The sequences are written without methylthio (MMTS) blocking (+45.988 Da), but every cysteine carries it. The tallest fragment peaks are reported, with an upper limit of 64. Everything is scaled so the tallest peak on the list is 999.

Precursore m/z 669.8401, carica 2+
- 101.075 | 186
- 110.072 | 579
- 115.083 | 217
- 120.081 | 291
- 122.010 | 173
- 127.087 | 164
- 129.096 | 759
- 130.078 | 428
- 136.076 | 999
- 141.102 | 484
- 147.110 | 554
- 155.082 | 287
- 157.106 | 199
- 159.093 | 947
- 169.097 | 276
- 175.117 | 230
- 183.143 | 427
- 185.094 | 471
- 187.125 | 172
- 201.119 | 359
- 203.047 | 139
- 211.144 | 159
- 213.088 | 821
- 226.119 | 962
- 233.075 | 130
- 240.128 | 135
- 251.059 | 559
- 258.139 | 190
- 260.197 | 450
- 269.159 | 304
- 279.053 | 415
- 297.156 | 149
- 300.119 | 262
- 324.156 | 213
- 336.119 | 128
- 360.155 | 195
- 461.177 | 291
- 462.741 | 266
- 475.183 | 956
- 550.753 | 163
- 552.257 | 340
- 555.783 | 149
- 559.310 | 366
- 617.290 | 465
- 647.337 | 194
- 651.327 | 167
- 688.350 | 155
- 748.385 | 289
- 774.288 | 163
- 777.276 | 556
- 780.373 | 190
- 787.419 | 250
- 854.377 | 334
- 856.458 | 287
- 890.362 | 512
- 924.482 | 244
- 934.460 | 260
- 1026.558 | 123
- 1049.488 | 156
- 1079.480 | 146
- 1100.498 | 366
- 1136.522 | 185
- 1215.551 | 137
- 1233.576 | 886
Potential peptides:
1. DIWHVEPSDLK, probability 0.99
Monoisotopic mass: 1337.6616 Da | Error: +3.0 ppm | Explained intensity: 19% | Cleavages seen: 6 of 10
Identified fragments: y2 at 260.197, y5 at 559.310, y6 at 688.350, y7 at 787.419, y8 at 924.482, y8^2 at 462.741, y9^2 at 555.783, b4 at 552.257, b5 at 651.327, b6 at 780.373, b9 at 1079.480, H immonium at 110.072, W immonium at 159.093
Probably mixed in: AGPAPDFDPSDWTNEKEK, charge 3, m/z 668.64; its peaks: b3 at 226.119, b4 at 297.156, y5 at 647.337, y6 at 748.385, y7 at 934.460, y8 at 1049.488, y9 at 1136.522, y10 at 1233.576

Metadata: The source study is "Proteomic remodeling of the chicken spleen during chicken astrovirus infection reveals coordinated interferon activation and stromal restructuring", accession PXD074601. Organism of origin: Gallus gallus. Recorded for this sample: strain: specific-pathogen-free White Leghorn; material: spleen; time: 4 days post-infection. Digestion was done with trypsin. Mass spectrometer used: Q Exactive.